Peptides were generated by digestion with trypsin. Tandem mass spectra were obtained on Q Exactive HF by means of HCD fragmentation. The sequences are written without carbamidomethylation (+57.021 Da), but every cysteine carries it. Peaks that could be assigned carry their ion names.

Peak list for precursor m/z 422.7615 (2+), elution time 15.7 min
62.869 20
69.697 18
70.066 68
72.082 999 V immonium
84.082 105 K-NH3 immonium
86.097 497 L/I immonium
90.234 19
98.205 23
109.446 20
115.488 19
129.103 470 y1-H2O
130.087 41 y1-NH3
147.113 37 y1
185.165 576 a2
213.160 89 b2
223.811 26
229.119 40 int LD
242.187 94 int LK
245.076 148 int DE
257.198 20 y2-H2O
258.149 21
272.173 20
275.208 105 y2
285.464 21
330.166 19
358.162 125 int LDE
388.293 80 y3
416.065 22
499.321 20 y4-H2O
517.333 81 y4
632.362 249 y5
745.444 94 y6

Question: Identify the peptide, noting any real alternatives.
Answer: VLDELKK
How sure: 99%
Alternatives: -

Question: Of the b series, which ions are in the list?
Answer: b2.

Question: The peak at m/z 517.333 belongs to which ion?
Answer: The signal at m/z 517.333 is annotated y4: the last 4 residues (ELKK), charge 1+.

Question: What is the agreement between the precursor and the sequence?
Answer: We calculate m/z 422.7606, so the error is +2.2 ppm.

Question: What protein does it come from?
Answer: Ribose-5-phosphate isomerase (SMACR_12866, A0A8S8ZPQ9), residues 273 to 279.